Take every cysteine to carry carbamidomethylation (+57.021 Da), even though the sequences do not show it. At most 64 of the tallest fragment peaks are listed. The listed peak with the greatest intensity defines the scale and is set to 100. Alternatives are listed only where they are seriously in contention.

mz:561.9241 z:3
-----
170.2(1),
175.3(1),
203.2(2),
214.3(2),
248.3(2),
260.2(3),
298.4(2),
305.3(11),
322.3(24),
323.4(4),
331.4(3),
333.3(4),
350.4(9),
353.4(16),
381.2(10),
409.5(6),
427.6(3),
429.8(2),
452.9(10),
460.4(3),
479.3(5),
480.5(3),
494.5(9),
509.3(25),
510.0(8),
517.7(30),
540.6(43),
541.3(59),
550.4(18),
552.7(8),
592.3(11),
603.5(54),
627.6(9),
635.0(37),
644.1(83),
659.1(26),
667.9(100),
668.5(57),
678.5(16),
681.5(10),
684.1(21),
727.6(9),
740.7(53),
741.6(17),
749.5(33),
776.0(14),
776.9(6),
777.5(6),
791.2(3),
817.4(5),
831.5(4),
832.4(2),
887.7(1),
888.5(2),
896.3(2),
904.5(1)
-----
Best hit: WYEGMLSHGYEGVR
Confidence: 0.99
Modified residues: none | Bond coverage: 7 of 13 | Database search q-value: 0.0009 | Protein match: magnesium chelatase (L3556_13580, A0ABT6F2B8) | Residues: 1225-1238
Fragment annotation: y4 at 460.4, y7 at 817.4, y7^2 at 409.5, y8 at 904.5, y8^2 at 452.9, y9^2 at 509.3, y11^2 at 603.5, y12^2 at 667.9, y13^2 at 749.5, b2 at 350.4, b3 at 479.3

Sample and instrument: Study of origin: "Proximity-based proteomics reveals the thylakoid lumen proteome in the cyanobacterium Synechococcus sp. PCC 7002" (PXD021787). Species listed for the study: Synechococcus sp. and Picosynechococcus sp. PCC 7002. Protease: trypsin. The mass spectrometer used for acquisition was Q Exactive HF-X. The fragment scans are low resolution (about ±0.5 m/z).